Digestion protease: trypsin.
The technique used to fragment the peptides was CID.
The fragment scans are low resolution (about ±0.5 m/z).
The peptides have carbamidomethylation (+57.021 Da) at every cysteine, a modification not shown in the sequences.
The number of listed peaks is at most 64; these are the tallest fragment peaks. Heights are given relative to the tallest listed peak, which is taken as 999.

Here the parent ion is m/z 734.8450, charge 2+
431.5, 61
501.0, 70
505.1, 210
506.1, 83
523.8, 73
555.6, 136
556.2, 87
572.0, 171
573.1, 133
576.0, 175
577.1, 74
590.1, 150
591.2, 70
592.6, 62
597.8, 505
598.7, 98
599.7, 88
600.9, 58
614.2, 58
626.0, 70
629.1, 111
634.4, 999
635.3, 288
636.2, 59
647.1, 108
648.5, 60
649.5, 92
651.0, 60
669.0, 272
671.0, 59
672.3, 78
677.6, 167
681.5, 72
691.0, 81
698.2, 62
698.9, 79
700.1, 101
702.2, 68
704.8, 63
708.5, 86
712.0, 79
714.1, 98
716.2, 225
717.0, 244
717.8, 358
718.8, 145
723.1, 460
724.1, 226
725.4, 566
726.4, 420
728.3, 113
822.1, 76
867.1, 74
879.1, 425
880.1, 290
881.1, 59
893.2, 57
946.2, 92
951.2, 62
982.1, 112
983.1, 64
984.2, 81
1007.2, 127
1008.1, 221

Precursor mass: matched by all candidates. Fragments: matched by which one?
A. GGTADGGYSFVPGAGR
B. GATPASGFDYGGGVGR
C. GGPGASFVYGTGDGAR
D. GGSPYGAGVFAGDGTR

The answer is D, GGSPYGAGVFAGDGTR. Matched ions (b and y): 3 for A, 3 for B, 5 for C and 11 for D.

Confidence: firm, 99%
Matched peaks: 505.1 [y_5], 576.0 [y_6], 723.1 [y_7], 822.1 [y_8], 879.1 [y_9], 1007.2 [y_11], 634.4 [y_13++], 677.6 [y_14++], 590.1 [b_7], 647.1 [b_8], 893.2 [b_10], 501.0 [b_6-H2O], 572.0 [b_7-H2O], 629.1 [b_8-H2O], 946.2 [b_11-H2O], 725.4 [p-H2O++], 506.1 [y_5 isotope], 577.1 [y_6 isotope], 591.2 [b_7 isotope], 724.1 [y_7 isotope], 880.1 [y_9 isotope]